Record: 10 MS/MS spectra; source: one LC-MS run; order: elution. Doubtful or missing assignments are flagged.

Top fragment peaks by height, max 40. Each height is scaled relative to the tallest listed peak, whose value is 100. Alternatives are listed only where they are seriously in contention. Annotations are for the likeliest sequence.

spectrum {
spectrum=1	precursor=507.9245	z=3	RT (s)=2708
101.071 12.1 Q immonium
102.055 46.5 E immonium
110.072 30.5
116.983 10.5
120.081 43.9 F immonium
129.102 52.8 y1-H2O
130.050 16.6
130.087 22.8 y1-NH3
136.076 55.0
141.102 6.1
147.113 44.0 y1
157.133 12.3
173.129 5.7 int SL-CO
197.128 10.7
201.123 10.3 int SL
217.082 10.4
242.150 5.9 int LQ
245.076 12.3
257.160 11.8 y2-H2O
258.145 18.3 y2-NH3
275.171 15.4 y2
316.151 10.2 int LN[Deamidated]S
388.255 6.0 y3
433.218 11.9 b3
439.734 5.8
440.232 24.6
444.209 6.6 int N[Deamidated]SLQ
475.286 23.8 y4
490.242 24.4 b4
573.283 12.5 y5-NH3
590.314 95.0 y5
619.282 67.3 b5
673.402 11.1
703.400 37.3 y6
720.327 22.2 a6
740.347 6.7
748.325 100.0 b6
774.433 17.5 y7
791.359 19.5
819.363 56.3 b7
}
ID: REFGEEALN[Deamidated]SLQK
Certainty: very high
Modifications: deamidation on N9
Chemical formula: C65H104N18O24
Theoretical neutral mass: 1520.7471 Da
Matched intensity: 77%
Residues the ladder does not order: R1-F3

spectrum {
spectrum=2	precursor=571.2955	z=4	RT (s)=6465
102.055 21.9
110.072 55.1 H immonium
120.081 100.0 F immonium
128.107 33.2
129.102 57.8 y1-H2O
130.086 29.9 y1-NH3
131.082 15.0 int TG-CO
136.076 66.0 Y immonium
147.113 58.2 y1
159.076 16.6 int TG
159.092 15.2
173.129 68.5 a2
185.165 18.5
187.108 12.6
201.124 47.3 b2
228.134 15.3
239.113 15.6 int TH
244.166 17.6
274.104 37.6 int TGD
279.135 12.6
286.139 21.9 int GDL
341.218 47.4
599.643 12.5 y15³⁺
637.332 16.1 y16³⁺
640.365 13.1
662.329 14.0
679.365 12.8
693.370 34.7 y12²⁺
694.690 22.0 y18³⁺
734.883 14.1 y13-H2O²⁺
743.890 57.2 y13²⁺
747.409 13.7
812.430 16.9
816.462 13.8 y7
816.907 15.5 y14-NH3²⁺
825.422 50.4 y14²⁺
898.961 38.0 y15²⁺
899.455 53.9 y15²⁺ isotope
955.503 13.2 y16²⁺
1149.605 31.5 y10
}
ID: VTGDLFYTHVTTMGQRLSQK
Certainty: high
Modifications: none
Chemical formula: C100H160N28O31S
Theoretical neutral mass: 2281.1525 Da
Matched intensity: 78%
Residues the ladder does not order: V1-T2, G3-D4, H9-V10, T11-M13, G14-Q19

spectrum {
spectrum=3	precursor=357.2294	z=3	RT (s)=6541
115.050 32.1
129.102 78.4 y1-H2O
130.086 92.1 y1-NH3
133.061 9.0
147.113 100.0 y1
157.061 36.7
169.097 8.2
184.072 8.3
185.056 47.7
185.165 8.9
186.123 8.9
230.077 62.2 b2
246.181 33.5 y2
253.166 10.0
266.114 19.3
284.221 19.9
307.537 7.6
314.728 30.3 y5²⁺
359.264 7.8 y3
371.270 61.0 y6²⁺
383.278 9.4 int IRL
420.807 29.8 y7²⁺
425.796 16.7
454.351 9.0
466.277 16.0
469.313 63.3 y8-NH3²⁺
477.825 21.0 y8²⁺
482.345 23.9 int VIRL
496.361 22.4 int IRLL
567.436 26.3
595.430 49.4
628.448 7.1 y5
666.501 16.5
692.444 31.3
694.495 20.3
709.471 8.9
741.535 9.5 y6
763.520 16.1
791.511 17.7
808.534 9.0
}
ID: N[Deamidated]NVIRLLVK
Certainty: high
Competing matches: NN[Deamidated]VIRLLVK - very low
Modifications: deamidation on N1
Chemical formula: C48H88N14O13
Theoretical neutral mass: 1068.6655 Da
Matched intensity: 59%
Residues the ladder does not order: R5-L6

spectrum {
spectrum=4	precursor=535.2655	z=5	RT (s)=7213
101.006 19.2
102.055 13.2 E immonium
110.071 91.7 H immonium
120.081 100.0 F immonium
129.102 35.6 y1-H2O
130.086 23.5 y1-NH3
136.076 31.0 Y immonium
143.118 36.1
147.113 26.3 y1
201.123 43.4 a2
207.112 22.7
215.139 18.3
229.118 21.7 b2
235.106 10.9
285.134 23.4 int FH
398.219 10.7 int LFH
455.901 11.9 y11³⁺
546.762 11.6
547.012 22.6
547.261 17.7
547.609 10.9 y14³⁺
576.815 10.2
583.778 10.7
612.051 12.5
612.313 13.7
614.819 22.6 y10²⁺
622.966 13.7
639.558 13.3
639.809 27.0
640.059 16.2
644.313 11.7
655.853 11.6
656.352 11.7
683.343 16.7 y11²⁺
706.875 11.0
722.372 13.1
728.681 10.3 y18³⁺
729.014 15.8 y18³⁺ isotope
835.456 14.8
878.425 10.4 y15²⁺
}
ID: VELFHYQDGAFHTEYNRAVTFK
Certainty: high
Modifications: none
Chemical formula: C124H174N32O35
Theoretical neutral mass: 2671.2819 Da
Matched intensity: 60%
Residues the ladder does not order: V1-E2, L3-F4, H5-Q7, G9-F11, T13-F21

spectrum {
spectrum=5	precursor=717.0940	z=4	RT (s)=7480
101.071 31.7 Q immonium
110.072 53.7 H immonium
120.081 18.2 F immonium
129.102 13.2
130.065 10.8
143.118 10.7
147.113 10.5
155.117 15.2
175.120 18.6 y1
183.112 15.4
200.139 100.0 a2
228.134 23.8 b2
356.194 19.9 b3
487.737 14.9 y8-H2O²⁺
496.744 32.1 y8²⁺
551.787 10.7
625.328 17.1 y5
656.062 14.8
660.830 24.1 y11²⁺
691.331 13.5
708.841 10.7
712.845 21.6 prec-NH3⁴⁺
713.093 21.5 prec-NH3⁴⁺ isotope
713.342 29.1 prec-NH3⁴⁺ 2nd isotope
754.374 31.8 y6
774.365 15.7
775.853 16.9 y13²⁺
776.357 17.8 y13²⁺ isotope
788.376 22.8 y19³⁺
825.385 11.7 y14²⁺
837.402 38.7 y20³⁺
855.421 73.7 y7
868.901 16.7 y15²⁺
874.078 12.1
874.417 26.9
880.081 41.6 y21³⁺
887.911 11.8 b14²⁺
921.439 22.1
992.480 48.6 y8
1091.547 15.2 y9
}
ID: NLQFHRFWSVDDTQVHTEYSSLR
Certainty: high
Modifications: none
Chemical formula: C128H185N37O39
Theoretical neutral mass: 2864.3630 Da
Matched intensity: 79%
Residues the ladder does not order: N1-L2, H5-W8, T13-Q14, Y19-L22

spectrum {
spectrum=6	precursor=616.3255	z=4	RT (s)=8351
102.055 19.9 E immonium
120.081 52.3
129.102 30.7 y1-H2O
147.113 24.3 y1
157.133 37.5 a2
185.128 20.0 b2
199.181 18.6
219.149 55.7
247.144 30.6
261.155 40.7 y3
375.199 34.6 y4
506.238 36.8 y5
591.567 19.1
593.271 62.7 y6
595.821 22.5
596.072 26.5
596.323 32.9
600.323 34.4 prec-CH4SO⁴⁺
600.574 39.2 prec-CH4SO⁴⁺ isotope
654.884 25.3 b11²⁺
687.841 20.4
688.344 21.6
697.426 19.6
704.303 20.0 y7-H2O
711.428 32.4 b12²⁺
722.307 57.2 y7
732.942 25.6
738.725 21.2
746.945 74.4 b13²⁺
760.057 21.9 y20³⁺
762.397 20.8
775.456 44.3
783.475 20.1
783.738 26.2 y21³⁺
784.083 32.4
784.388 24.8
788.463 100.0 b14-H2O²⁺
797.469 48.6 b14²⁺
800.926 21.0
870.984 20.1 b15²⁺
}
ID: LADLIERDRLLLATM[Oxidation]ESMNGGK
Certainty: very high
Modifications: oxidation on M15
Chemical formula: C103H180N30O35S2
Theoretical neutral mass: 2461.2669 Da
Matched intensity: 60%
Residues the ladder does not order: D3-L11

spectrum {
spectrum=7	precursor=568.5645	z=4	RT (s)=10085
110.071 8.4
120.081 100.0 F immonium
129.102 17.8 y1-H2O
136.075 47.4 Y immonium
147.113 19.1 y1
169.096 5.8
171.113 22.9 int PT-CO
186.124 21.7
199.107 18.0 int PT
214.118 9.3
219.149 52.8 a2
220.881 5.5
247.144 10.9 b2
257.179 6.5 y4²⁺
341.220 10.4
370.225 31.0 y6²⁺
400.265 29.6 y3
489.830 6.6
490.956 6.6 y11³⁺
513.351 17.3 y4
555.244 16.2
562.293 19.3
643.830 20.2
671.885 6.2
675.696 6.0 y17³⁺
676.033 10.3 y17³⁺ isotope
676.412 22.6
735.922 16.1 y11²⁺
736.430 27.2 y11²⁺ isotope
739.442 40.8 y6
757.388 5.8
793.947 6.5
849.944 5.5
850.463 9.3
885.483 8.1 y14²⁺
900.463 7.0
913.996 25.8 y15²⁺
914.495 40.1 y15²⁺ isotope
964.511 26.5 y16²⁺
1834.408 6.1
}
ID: VFPTGPSDWRILYPEIPRK
Certainty: very high
Modifications: none
Chemical formula: C108H163N27O27
Theoretical neutral mass: 2270.2212 Da
Matched intensity: 75%
Residues the ladder does not order: V1-F2, P6-D8, W9-Y13, P14-E15, P17-R18

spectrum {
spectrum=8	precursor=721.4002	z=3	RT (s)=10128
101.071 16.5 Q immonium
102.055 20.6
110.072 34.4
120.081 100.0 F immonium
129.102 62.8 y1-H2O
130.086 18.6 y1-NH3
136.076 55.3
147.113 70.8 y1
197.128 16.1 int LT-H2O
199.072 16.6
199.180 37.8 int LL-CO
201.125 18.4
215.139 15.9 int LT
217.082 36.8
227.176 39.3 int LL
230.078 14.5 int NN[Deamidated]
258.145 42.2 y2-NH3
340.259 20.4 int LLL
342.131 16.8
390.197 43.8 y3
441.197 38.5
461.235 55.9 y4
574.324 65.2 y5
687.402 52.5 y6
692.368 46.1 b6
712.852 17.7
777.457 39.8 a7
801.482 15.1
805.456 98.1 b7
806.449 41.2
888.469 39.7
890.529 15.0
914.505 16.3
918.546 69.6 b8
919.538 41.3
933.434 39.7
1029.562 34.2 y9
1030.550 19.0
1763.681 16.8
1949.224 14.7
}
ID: STSRIFLLTNN[Deamidated]NLLLADQK
Certainty: low
Competing matches: STSRIFLLTNNN[Deamidated]LLLADQK - very low; STSRIFLLTN[Deamidated]NNLLLADQK - very low

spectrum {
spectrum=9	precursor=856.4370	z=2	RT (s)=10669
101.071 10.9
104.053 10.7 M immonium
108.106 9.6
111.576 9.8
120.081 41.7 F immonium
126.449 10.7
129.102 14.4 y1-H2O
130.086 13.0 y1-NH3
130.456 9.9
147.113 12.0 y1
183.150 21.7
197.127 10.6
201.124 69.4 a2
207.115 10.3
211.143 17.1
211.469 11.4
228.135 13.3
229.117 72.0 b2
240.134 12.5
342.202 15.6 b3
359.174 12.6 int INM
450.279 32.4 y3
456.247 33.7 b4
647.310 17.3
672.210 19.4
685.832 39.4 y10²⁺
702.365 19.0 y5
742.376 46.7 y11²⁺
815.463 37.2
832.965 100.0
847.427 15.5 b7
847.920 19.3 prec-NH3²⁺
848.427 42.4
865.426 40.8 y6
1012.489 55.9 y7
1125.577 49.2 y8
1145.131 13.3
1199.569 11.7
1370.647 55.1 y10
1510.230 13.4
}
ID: DIINMLFYHDRFK
Certainty: very high
Modifications: none
Chemical formula: C80H118N20O20S
Theoretical neutral mass: 1710.8552 Da
Matched intensity: 62%
Residues the ladder does not order: D1-I2, H9-D10, R11-F12

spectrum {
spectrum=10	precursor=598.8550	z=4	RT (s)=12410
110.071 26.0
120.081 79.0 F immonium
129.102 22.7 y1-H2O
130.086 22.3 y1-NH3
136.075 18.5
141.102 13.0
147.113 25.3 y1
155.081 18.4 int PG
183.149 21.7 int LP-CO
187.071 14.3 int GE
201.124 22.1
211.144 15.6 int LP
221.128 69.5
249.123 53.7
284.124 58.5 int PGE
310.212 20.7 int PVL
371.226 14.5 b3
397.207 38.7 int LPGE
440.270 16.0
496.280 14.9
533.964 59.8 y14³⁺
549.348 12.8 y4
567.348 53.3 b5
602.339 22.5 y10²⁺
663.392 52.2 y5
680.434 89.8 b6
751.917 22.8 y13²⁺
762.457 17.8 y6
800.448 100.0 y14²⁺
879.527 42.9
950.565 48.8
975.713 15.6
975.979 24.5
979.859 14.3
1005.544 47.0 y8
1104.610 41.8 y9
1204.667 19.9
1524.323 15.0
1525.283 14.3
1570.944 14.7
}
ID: KLEPVLLPGEIVVNEVNFVRK
Certainty: very high
Modifications: none
Chemical formula: C111H186N28O30
Theoretical neutral mass: 2391.3890 Da
Matched intensity: 66%
Residues the ladder does not order: K1-E3, P4-V5, G9-I11, N14-E15, F18-R20

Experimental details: This one is from Homo sapiens. Peptides were generated by digestion with trypsin. The method of fragmentation was HCD.